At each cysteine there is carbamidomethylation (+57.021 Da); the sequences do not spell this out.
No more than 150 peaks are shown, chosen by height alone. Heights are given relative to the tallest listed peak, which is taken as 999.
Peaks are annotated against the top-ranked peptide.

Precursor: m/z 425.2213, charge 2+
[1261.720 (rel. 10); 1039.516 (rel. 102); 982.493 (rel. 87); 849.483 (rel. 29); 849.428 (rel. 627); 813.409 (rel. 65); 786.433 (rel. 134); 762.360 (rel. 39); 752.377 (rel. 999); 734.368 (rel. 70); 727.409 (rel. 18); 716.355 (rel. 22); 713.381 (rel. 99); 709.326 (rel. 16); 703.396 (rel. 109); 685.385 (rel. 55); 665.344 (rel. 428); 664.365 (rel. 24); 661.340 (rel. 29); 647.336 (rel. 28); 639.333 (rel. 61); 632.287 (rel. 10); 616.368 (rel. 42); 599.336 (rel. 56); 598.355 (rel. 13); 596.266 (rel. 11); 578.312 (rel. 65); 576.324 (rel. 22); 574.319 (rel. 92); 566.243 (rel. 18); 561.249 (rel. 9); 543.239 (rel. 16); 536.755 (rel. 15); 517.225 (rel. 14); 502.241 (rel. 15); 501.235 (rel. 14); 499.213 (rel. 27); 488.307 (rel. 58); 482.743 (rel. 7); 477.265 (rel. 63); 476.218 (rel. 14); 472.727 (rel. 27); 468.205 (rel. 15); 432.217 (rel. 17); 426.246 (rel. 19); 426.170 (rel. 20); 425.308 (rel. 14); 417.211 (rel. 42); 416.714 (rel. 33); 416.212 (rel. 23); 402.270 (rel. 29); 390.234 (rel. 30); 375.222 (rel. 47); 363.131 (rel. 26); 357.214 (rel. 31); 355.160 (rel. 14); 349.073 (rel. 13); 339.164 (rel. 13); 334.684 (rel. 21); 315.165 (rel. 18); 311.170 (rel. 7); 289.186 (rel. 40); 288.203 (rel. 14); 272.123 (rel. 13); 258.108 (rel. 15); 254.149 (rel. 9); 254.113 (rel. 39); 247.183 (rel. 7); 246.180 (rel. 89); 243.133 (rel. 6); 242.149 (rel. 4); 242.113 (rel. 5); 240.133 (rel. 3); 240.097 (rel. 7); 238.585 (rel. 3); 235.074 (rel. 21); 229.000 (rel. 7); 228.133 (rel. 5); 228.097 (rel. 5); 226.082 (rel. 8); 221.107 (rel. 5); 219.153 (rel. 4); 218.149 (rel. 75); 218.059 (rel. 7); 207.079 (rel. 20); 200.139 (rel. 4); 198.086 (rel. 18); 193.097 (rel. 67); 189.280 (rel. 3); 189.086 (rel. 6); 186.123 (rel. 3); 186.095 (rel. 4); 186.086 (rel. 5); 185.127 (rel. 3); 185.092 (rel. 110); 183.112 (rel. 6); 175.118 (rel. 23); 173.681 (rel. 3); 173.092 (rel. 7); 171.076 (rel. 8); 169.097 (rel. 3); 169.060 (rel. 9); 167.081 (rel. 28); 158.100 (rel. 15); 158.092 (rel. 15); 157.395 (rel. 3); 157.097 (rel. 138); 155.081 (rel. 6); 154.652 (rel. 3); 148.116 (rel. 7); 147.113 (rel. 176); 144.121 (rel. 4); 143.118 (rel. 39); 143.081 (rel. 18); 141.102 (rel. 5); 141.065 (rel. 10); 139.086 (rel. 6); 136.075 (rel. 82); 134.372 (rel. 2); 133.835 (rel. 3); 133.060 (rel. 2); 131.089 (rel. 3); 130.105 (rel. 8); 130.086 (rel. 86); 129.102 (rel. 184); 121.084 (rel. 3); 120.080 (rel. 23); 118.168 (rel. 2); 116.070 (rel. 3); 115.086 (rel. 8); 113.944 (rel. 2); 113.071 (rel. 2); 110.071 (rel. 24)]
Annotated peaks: 115.086 [internal-AA-CO]; 129.102 [y1-H2O]; 130.086 [y1-NH3]; 130.105 [y1-H2O iso1]; 131.089 [y1-NH3 iso1]; 143.081 [internal-AA]; 147.113 [y1]; 148.116 [y1 iso1]; 155.081 [internal-TA-H2O]; 157.097 [a2]; 158.100 [a2 iso1]; 167.081 [b2-H2O]; 171.076 [internal-ST-H2O]; 173.092 [internal-TA]; 185.092 [b2]; 186.095 [b2 iso1]; 189.086 [internal-ST]; 200.139 [y2-H2O]; 218.149 [y2]; 219.153 [y2 iso1]; 254.113 [b3-H2O]; 272.123 [b3]; 289.186 [y3]; 355.160 [b4-H2O]; 390.234 [y4]; 416.212 [precursor-H2O²⁺]; 477.265 [y5]; 543.239 [b6-H2O]; 561.249 [b6]; 578.312 [y6]; 632.287 [b7]; 647.336 [y7-H2O]; 665.344 [y7]; 734.368 [y8-H2O]; 752.377 [y8]; 849.428 [precursor]
Rank 1: PSSTSTAAK (confident, 99%)
Monoisotopic mass: 848.4240 Da
Error: +4.8 ppm
Cleavages seen: 8 of 8
Taxon: Mus musculus
Measured neutral mass: 848.428 Da
Cleavage: one end was not made by the enzyme

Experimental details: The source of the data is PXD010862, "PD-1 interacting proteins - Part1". Organism(s): Mus musculus. enzyme=trypsin. Instrument = Orbitrap Fusion Lumos. Fragment m/z values are singly charged equivalents where a charge could be assigned, and as recorded otherwise.